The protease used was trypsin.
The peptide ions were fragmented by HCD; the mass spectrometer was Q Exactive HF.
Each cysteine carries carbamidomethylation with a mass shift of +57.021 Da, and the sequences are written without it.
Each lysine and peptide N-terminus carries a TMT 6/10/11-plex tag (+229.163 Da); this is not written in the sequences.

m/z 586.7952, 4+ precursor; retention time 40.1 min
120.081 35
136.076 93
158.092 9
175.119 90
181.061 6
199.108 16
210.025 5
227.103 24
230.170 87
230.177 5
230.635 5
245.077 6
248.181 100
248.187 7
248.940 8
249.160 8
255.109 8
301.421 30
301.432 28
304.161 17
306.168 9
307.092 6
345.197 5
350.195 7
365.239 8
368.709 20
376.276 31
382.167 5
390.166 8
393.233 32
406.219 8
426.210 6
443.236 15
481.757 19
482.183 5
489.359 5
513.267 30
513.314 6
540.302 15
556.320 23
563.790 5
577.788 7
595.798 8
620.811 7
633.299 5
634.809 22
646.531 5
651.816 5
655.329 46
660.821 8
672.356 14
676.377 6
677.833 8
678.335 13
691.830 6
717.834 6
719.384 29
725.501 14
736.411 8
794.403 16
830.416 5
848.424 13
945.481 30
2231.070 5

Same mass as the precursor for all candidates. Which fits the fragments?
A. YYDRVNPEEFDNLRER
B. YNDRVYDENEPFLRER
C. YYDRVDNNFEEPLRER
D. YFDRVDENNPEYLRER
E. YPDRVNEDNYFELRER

Final answer: D, YFDRVDENNPEYLRER. The b and y ions that match come to 4 for A, 4 for B, 4 for C, 16 for D and 5 for E.

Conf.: confident
Labelled peaks: immonium F = 120.081 | immonium Y = 136.076 | y1-NH3 = 158.092 | y1 = 175.119 | int PE-CO = 199.108 | int PE = 227.103 | cleaved tag = 230.170 | y3++ = 230.635 | int DE = 245.077 | y2 = 304.161 | a1 = 365.239 | y5++ = 368.709 | int PEY = 390.166 | b1 = 393.233 | b4++ = 406.219 | y3-NH3 = 443.236 | y7++ = 481.757 | b6++ = 513.267 | b2 = 540.302 | y4-NH3 = 556.320 | b7++ = 577.788 | y9++ = 595.798 | b8++ = 634.809 | b3 = 655.329 | b9++ = 691.830 | y11++ = 717.834 | y5-NH3 = 719.384 | y5 = 736.411 | b4-NH3 = 794.403 | y6-NH3 = 848.424 | y7-NH3 = 945.481